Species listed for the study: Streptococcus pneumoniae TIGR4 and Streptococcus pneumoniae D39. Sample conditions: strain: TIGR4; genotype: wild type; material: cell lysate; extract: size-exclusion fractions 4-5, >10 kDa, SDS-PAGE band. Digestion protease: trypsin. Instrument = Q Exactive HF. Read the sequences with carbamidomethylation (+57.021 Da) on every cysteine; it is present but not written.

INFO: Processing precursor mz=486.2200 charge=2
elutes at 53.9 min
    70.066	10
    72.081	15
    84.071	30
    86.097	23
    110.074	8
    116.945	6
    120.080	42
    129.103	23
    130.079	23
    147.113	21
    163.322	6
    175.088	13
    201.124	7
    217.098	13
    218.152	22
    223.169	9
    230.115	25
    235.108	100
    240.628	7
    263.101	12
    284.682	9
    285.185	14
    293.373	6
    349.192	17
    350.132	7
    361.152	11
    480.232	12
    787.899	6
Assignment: DFTQMMAK
Conf.: 99%
Alternative assignments: none close
Formula: C41H66N10O13S2
Bonds covered: 5 of 7
Observed mass: 970.425 Da
Order not shown by the fragments: D1-F2, T3-Q4
Assigned peaks: [(120.08, "immonium F"), (129.10, "y1-H2O"), (147.11, "y1"), (201.12, "y2-NH3"), (218.15, "y2"), (230.12, "internal TQ"), (235.11, "a2"), (263.10, "b2"), (349.19, "y3"), (480.23, "y4")]